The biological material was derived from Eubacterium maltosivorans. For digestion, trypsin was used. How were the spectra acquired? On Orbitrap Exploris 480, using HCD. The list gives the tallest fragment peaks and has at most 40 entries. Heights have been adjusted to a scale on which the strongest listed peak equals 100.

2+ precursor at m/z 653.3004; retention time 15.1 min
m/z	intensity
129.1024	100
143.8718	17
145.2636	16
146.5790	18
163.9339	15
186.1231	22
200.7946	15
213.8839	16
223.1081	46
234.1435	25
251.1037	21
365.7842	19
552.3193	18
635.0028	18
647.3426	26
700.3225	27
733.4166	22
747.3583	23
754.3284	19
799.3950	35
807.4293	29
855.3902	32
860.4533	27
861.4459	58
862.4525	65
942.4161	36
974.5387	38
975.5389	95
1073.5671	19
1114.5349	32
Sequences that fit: {"SYISTGSDGSGFK": 0.90}
Modifications: none | Elemental formula: C56H84N14O22 | Mass error: -1.7 ppm | Share of listed intensity explained: 27% | Bond coverage: 4 of 12 | Protein match: NAD(P)/FAD-dependent oxidoreductase (CPZ25_004840, A0A2A5T9V4) | Protein positions: 170-182 | Order not shown by the fragments: S1-Y2, G6-K13
Assignments:
y1-H2O 129.1024
a2 223.1081
b2 251.1037
y8 754.3284
y9 855.3902
y10 942.4161